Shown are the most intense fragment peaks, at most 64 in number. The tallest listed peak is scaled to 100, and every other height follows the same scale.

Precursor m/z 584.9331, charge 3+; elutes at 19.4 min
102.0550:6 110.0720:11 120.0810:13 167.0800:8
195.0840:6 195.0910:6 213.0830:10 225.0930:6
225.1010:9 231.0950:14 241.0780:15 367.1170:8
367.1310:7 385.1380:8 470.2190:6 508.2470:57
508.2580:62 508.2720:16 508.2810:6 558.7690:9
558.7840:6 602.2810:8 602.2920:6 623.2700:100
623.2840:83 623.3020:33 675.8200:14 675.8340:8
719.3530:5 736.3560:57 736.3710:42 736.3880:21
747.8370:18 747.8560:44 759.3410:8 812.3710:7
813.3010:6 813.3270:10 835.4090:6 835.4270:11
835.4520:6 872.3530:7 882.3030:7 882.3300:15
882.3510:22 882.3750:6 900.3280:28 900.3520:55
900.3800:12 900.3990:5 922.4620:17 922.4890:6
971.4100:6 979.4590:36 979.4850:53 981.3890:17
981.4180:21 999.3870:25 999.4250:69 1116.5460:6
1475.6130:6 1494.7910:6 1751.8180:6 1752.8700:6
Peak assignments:
ion	m/z
y4	508.2470
y5	623.2840
y6	736.3560
y7	835.4270
y8	922.4620
y9	979.4850
y10	1116.5460
y10++	558.7690
y11++	602.2920
y12++	675.8200
y13++	719.3530
y14++	747.8560
y15++	812.3710
b12++	623.2700
b2-H2O	241.0780
b4-H2O	385.1380
b8-H2O	813.3270
b9-H2O	900.3520
b10-H2O	999.4250
a1	102.0550
a2	231.0950
imm H	110.0720
imm F	120.0810
Match: EEGSFSHGSVIDGRFE, secure
Modifications: none
Chemical formula: C75H109N21O28
Share of listed intensity explained: 55%
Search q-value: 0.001
Protein match: Disintegrin and metalloproteinase domain-containing protein 10 (ADAM10, O14672)

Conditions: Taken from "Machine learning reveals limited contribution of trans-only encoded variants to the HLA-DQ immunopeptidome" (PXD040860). Species sampled: Homo sapiens. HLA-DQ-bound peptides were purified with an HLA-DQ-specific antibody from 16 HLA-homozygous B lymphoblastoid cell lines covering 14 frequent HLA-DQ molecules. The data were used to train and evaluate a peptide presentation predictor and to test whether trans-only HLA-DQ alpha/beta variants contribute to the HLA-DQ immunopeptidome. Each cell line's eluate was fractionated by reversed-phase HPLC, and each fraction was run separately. Conditions of this sample: run type: fraction series; strain: IHW09043; material: HLA-homozygous B lymphoblastoid cells; medium: RPMI with 15% fetal bovine serum and sodium pyruvate; extract: HLA-DQ-bound peptides (SPVL3 antibody affinity eluate); fraction: RP-HPLC fraction 20. The samples were not digested with a protease. MS instrument: TripleTOF 5600.